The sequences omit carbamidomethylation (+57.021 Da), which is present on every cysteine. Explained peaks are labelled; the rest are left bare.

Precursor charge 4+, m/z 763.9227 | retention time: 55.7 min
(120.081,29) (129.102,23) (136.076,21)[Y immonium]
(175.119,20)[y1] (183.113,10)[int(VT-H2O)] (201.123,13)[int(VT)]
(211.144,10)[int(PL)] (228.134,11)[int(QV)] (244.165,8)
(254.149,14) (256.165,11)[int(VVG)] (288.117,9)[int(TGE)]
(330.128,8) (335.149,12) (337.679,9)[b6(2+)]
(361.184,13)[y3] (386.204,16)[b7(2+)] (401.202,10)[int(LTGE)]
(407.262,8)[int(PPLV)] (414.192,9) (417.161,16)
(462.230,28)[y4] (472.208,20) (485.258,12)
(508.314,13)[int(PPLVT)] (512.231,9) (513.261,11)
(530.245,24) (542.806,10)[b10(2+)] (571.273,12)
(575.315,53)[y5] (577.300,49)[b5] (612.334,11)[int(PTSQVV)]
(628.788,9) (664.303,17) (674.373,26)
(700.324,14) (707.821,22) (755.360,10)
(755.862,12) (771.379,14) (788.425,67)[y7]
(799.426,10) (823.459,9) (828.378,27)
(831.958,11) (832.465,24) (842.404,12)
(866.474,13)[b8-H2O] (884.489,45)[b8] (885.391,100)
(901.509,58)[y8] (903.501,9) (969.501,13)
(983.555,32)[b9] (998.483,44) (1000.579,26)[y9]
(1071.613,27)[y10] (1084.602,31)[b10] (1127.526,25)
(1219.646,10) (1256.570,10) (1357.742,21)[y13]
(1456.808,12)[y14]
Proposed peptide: KDLGYPPLVTPTSQVVGTQAVINVLTGER - 99%
PTMs: none | Elemental formula: C136H226N36O43 | Precursor error: +0.4 ppm | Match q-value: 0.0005 | Taxon: Legionella pneumophila | Residues whose order the peaks leave open: K1-Y5, P11-V15, G17-Q19, N23-V24, G27-E28

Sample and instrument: The study covers Legionella pneumophila subsp. pneumophila and Legionella pneumophila subsp. pneumophila str. Philadelphia 1. Experimental condition: strain: Philadelphia 1 (ATCC 33152); extract: StrepXT affinity purification, SDS-PAGE gel band. Enzyme: trypsin. Acquisition was done on Orbitrap Exploris 240.